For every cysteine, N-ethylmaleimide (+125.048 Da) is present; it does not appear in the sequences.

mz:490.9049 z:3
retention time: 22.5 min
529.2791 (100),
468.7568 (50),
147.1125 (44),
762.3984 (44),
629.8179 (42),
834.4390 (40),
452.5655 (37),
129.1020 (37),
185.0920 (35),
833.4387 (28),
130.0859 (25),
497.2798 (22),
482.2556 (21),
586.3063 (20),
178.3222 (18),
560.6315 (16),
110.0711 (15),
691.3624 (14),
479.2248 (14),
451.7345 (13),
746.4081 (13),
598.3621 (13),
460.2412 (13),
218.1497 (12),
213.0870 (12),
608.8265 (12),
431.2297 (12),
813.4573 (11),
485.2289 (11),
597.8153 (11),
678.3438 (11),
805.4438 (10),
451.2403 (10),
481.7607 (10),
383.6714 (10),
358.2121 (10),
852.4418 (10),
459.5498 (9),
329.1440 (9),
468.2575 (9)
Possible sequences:
* DPSNPM(ox)GLREPNK (confident, 99%)
Mods: oxidation on M6; Theoretical neutral mass: 1469.6933 Da; Mass error: -0.3 ppm; Backbone bonds with an ion: 7 of 12; Observed mass: 1469.693 Da
Explained peaks: 129.10 -> y1-H2O+; 130.09 -> y1-NH3+; 147.11 -> y1+; 185.09 -> a2+; 213.09 -> b2+; 358.21 -> y3+; 452.57 -> y12+++; 485.23 -> parent-NH3+++; 497.28 -> y9-CH4SO++; 529.28 -> y9++; 586.31 -> y10++; 597.82 -> y11-CH4SO++; 629.82 -> y11++; 678.34 -> y12++; 813.46 -> y7+

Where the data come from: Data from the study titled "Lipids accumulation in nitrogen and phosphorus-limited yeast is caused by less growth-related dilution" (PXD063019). Species in the dataset: Yarrowia lipolytica and Rhodotorula toruloides. Experimental condition: strain: IFO0880; material: cells; method: label-free data-dependent acquisition, Orbitrap Fusion Lumos. For digestion, trypsin was used. MS2 fragmentation method: HCD.